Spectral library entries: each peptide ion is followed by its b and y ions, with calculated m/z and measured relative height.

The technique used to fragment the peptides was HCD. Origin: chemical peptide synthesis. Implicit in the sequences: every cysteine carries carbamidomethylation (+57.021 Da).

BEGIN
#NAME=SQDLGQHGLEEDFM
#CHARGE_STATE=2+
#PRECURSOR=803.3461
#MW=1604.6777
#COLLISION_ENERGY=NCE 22
m/z          INTENSITY    label
======================================
150.058      120          y1
216.098      210          b2
297.127      420          y2
331.125      240          b3
412.154      80           y3
444.209      100          b4
501.230      20           b5
533.252      40           b10²⁺
541.196      100          y4
597.773      70           b11²⁺
629.289      30           b6
655.286      1000         b12²⁺
670.239      60           y5
728.821      690          b13²⁺
766.348      60           b7
823.369      20           b8
840.344      10           y7
936.453      180          b9
977.403      50           y8
1065.496     230          b10
1105.462     10           y9
1162.483     160          y10
1194.539     210          b11
1275.567     60           y11
1309.566     420          b12
1390.594     130          y12
1456.634     60           b13
END

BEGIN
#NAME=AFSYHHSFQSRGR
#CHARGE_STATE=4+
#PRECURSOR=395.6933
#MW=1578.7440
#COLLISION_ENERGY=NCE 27
m/z          INTENSITY    label
======================================
130.085      10           y3³⁺
175.119      30           y1
219.113      70           b2
232.140      10           y2
325.502      90           y8³⁺
371.188      670          y9³⁺
375.704      50           y6²⁺
419.220      380          y7²⁺
425.543      150          y10³⁺
454.553      990          y11³⁺
475.274      20           y4
487.749      1000         y8²⁺
503.576      440          y12³⁺
556.279      410          y9²⁺
637.810      90           y10²⁺
681.327      60           y11²⁺
837.433      10           y7
END

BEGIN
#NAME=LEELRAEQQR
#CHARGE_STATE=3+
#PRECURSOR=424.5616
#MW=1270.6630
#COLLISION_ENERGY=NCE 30
m/z          INTENSITY    label
======================================
175.119      70           y1
243.134      60           b2
394.212      30           y6²⁺
431.236      40           y3
450.754      250          y7²⁺
515.275      730          y8²⁺
560.279      20           y4
579.797      1000         y9²⁺
631.316      40           y5
END

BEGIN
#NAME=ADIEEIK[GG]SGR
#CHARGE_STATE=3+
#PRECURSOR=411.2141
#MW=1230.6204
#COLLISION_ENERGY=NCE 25
m/z          INTENSITY    label
======================================
175.119      50           y1
187.071      410          b2
232.140      160          y2
281.159      310          y4²⁺
300.155      100          b3
319.172      1000         y3
337.701      280          y5²⁺
402.222      90           y6²⁺
466.743      230          y7²⁺
523.285      390          y8²⁺
558.241      170          b5
561.310      660          y4
580.799      160          y9²⁺
671.325      40           b6
674.394      330          y5
803.437      550          y6
932.480      350          y7
END

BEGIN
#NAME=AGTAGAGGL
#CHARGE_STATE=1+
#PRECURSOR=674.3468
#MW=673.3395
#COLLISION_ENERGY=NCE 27
m/z          INTENSITY    label
======================================
301.151      120          b4
317.182      130          y4
358.172      540          b5
374.203      390          y5
429.209      1000         b6
445.241      260          y6
486.231      490          b7
543.252      560          b8
546.288      300          y7
END

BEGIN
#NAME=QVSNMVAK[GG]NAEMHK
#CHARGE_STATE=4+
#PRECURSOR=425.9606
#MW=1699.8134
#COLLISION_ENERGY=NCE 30
m/z          INTENSITY    label
======================================
147.113      350          y1
228.134      150          b2
284.172      240          y2
315.166      50           b3
415.212      200          y3
429.209      370          b4
486.240      330          y7²⁺
486.750      170          b8²⁺
521.759      1000         y8²⁺
560.250      290          b5
571.293      210          y9²⁺
615.292      250          y5
636.813      60           y10²⁺
729.335      770          y6
971.473      80           y7
1042.510     50           y8
END

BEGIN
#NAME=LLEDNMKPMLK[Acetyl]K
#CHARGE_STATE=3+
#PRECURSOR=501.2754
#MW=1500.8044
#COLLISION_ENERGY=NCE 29
m/z          INTENSITY    label
======================================
147.113      140          y1
227.175      170          b2
317.218      130          y2
329.701      50           y5²⁺
430.302      50           y3
516.291      110          y8²⁺
561.343      20           y4
573.804      200          y9²⁺
638.325      1000         y10²⁺
658.396      510          y5
694.867      600          y11²⁺
786.491      90           y6
917.531      30           y7
1031.574     10           y8
1146.601     20           y9
END

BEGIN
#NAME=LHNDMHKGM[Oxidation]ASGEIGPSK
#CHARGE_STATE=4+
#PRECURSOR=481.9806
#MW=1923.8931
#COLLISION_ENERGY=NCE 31
m/z          INTENSITY    label
======================================
147.113      110          y1
166.102      50           y3²⁺
194.613      50           y4²⁺
234.145      120          y2
251.150      490          b2
331.198      330          y3
360.829      10           b9³⁺
365.193      40           b3
388.219      1000         y4
413.518      30           b11³⁺
432.526      30           b12³⁺
475.540      60           b13³⁺
480.220      170          b4
482.567      120          y14³⁺
501.303      410          y5
540.739      40           b9²⁺
576.258      50           b10²⁺
589.298      30           y12²⁺
604.610      60           y17³⁺
611.261      50           b5
619.774      30           b11²⁺
630.346      80           y6
648.285      110          b12²⁺
657.827      40           y13²⁺
687.367      320          y7
712.806      310          b13²⁺
723.347      10           y14²⁺
748.320      50           b6
774.399      50           y8
END

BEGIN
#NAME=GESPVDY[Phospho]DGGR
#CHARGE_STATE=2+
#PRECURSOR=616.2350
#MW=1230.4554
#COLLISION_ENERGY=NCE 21
m/z          INTENSITY    label
======================================
187.071      50           b2
274.103      70           b3
404.189      20           y4
470.225      30           b5
479.687      1000         y8²⁺
523.203      680          y9²⁺
585.251      20           b6
647.219      40           y5
762.245      120          y6
828.281      10           b7
861.314      40           y7
958.367      160          y8
1045.399     50           y9
END

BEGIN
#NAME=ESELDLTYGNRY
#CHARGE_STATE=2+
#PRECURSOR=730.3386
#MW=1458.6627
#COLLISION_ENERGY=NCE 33
m/z          INTENSITY    label
======================================
217.082      160          b2
338.182      40           y2
346.124      230          b3
452.225      50           y3
459.209      30           b4
509.247      470          y4
574.235      60           b5
672.310      640          y5
687.320      20           b6
773.358      1000         y6
886.442      620          y7
1001.469     820          y8
1114.553     260          y9
1243.595     80           y10
1330.627     20           y11
END